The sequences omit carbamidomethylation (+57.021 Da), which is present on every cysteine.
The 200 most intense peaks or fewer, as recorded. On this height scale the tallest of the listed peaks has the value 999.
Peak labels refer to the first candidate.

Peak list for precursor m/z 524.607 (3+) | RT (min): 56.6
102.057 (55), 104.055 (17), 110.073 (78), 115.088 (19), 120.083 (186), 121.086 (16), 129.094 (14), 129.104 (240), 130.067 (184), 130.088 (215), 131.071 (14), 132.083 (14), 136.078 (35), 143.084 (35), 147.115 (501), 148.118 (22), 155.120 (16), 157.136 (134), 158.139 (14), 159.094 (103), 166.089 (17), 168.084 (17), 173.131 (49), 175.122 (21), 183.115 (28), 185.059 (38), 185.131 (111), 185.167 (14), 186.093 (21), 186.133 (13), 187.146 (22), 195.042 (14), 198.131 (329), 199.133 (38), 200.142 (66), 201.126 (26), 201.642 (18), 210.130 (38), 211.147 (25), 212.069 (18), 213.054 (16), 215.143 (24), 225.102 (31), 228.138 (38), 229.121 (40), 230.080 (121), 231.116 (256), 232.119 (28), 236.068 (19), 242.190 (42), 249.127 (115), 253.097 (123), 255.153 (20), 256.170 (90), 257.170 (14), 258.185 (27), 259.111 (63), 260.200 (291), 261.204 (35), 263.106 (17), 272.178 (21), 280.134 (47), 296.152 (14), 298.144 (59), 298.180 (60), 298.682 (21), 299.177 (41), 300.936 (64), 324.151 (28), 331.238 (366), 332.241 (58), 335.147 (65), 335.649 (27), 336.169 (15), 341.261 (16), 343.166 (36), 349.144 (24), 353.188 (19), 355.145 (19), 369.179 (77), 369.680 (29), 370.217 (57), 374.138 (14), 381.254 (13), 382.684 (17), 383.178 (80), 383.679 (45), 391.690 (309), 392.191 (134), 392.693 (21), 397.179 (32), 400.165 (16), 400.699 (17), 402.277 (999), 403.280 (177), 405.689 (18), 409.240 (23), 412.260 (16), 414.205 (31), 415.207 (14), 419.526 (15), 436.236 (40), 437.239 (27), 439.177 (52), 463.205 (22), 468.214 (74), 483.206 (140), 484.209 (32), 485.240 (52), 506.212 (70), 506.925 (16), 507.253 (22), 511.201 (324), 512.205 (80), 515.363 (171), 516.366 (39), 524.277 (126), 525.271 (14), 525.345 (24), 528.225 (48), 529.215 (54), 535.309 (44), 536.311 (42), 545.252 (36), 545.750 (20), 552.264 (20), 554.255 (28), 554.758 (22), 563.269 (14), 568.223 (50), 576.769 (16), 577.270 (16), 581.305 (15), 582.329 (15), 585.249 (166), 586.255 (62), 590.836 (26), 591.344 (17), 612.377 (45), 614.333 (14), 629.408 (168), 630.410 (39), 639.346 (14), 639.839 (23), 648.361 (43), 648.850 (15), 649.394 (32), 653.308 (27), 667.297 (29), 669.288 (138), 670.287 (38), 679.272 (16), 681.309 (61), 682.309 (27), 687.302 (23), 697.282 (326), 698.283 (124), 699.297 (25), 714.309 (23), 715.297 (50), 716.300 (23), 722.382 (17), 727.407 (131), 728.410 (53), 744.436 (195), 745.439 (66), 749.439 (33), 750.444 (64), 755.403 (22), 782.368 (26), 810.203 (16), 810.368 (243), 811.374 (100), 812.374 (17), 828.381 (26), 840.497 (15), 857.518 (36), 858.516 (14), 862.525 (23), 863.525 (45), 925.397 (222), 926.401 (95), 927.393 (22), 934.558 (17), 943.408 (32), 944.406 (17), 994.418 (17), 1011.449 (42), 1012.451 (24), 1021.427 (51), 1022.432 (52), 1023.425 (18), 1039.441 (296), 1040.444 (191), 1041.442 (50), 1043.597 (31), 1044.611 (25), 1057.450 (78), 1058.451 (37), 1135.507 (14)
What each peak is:
102.057,a1
110.073,immonium H
115.088,AA-28 internal
120.083,immonium F
121.086,immonium F isotope
129.104,y1-18
130.088,y1-17
143.084,AA internal
147.115,y1
148.118,y1 isotope
159.094,immonium W
200.142,NI-28 internal
201.126,LD-28 internal
201.642,y4^2+
225.102,DH-28 internal
228.138,NI internal
229.121,LD internal
230.080,DN internal
242.190,y2-18
249.127,a2
253.097,DH internal
256.170,IAA internal
257.170,IAA internal isotope
258.185,y5^2+
259.111,b2-18
260.200,y2
261.204,y2 isotope
263.106,FD internal
296.152,HW-28 internal
299.177,NIA internal
324.151,HW internal
331.238,y3
332.241,y3 isotope
343.166,LDN internal
349.144,b5-18^2+
370.217,NIAA internal
374.138,b3-18
400.165,FDH internal
402.277,y4
403.280,y4 isotope
405.689,b6-18^2+
414.205,DNIA internal
415.207,DNIA internal isotope
437.239,HWL internal
439.177,DHW internal
463.205,b7-18^2+
511.201,b4-18
512.205,b4-18 isotope
515.363,y5
516.366,y5 isotope
529.215,b4
552.264,DHWL internal
576.769,b9-18^2+
577.270,b9-18^2+ isotope
582.329,y10-17^2+
590.836,y10^2+
612.377,y6-17
629.408,y6
630.410,y6 isotope
639.346,y11-18^2+
639.839,y11-17^2+
687.302,a5
697.282,b5-18
698.283,b5-18 isotope
715.297,b5
716.300,b5 isotope
727.407,y7-17
728.410,y7-17 isotope
744.436,y7
745.439,y7 isotope
810.368,b6-18
811.374,b6-18 isotope
812.374,b6-18 2nd isotope
828.381,b6
840.497,y8-17
857.518,y8
858.516,y8 isotope
925.397,b7-18
926.401,b7-18 isotope
943.408,b7
944.406,b7 isotope
1039.441,b8-18
1040.444,b8-18 isotope
1041.442,b8-18 2nd isotope
1043.597,y9
1057.450,b8
1058.451,b8 isotope
Match: EFDHWLDNIAAIK
Probability correct: 0.99
Competing matches: nothing close
Bonds covered: 10 of 12; From protein: Isopentenyl-diphosphate delta-isomerase (fni, A0A291KEN9)
Likely interfering peptide: LALTLVGGFR, 2+, precursor 523.83. Ions: y1 175.122, b2 185.131, y4 436.236, y5 535.309, y7 749.439, y8 862.525

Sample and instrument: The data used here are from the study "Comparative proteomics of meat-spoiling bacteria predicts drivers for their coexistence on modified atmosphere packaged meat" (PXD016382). The protein sample was treated with trypsin for digestion. Spectra were recorded on Q Exactive HF-X using HCD fragmentation.